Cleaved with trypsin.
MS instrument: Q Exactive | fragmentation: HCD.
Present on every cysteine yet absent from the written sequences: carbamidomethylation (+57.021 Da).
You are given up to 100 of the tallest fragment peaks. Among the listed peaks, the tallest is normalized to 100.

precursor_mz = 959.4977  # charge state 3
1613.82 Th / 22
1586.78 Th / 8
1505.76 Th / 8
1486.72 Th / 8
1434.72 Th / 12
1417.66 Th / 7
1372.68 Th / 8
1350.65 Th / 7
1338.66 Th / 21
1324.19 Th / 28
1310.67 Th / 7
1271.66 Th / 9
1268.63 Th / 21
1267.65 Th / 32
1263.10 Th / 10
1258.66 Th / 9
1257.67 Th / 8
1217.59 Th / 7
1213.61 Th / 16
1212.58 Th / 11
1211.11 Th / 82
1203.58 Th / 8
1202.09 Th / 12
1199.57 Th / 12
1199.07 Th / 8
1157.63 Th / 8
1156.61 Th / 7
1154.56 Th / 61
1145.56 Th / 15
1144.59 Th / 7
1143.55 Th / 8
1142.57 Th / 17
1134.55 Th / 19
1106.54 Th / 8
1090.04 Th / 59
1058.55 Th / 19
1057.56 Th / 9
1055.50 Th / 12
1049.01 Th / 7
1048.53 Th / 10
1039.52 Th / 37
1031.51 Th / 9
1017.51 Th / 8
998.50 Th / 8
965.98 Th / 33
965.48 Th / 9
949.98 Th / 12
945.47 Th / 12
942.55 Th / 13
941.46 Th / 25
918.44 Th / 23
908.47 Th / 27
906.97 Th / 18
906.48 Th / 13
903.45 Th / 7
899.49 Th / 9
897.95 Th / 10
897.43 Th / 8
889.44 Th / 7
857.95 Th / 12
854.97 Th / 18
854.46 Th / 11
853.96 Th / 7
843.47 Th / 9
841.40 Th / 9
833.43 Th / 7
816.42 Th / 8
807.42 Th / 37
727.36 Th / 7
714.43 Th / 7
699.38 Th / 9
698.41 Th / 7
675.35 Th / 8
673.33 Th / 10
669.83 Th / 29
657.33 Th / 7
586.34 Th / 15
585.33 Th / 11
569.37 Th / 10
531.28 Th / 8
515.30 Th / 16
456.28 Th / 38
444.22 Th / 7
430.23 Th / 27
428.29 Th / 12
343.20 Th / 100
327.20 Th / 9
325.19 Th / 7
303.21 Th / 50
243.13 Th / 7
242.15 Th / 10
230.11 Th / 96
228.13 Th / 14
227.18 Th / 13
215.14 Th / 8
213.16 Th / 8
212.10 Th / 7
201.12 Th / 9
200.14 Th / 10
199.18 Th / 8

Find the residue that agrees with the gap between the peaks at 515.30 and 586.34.
Here the gap is 71.04, a match for alanine (A) with its residue mass of 71.04.

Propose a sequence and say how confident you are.
TQLILETFDTTPQMTVDVEKAPDKR, 99%

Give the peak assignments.
int LI-CO: 199.18
int KA: 200.14
int TV: 201.12
b2-H2O: 212.10
int LE-CO: 215.14
int LI: 227.18
b2: 230.11
int QL: 242.15
int LE: 243.13
y2: 303.21
b3-H2O: 325.19
b3: 343.20
a4: 428.29
b4: 456.28
y4: 515.30
b5: 569.37
y5: 586.34
b6: 698.41
y6: 714.43
y14^2: 807.42
y7: 843.47
y15^2: 857.95
y16^2: 908.47
y17^2: 965.98
y18^2: 1039.52
y9: 1057.56
y19^2: 1090.04
b10-H2O: 1144.59
b10-NH3: 1145.56
y20^2: 1154.56
y21-H2O^2: 1202.09
y21^2: 1211.11
y11: 1257.67
y22-H2O^2: 1258.66
y22^2: 1267.65
y23^2: 1324.19
y14: 1613.82

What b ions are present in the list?
b2, b3, b4, b5 and b6.

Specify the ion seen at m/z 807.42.
The annotation at m/z 807.42 is y14^2, which stands for the last 14 residues (PQMTVDVEKAPDKR), charge 2+.

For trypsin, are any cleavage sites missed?
Number missed: 2, directly after K20 and K24.

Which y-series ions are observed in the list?
y2, y4, y5, y6, y7, y9, y11, y14, y15, y16, y17, y18, y19, y20, y21, y22 and y23.